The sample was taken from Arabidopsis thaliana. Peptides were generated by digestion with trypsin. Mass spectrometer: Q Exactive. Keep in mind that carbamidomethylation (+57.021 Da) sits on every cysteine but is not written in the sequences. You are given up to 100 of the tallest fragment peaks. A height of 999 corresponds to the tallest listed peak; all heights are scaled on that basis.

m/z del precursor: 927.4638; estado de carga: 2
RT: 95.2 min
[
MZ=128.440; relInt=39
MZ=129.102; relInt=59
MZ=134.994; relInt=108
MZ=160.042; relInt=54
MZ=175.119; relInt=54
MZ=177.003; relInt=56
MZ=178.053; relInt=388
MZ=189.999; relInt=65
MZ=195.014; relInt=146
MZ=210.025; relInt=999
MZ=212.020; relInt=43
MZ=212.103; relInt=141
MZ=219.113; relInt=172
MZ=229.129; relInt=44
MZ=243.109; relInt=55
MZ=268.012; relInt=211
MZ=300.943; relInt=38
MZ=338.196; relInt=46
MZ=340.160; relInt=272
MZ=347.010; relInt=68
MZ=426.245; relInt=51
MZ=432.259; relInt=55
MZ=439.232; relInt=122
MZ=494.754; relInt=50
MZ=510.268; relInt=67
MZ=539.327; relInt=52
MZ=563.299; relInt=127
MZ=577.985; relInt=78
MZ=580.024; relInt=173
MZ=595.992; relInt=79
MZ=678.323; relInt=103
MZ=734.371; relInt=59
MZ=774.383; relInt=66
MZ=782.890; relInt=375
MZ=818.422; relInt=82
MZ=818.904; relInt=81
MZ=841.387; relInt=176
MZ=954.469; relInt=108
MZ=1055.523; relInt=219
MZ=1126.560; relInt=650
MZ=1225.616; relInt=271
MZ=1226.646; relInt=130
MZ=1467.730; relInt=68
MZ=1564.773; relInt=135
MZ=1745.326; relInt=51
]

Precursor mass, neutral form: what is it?
The neutral mass is 1852.913 Da, from (m/z − 1.00728) × 2.

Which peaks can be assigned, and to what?
- 1126.56: y9+
- 782.89: y13++
- 340.16: int(PNQ)
- 1225.62: y10+
- 1055.52: y8+
- 841.39: y6+
- 219.11: b2+
- 212.10: int(PN)
- 1564.77: y13+
- 563.30: y4+
- 439.23: int(PNQV)
- 954.47: y7+
- 678.32: y5+
- 818.42: y14++
- 1467.73: y12+
- 510.27: int(PNQVA)
- 774.38: y13-NH3++
- 734.37: y12++
- 243.11: int(NQ)
- 432.26: y3+
- 175.12: y1+

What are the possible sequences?
FAAPNQVATIYDMKER
Chance of being right: 99%
Other possibilities: nothing close

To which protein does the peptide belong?
Photosynthetic NDH subunit of lumenal location 1, chloroplastic (PNSL1, O80634), residues 158 to 173; it is shared, with other genes numbering 2.

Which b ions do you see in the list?
b2.

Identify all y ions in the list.
y1, y3, y4, y5, y6, y7, y8, y9, y10, y12, y13 and y14.

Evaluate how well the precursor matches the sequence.
The theoretical value, m/z 927.4644, yields a relative error of -0.6 ppm.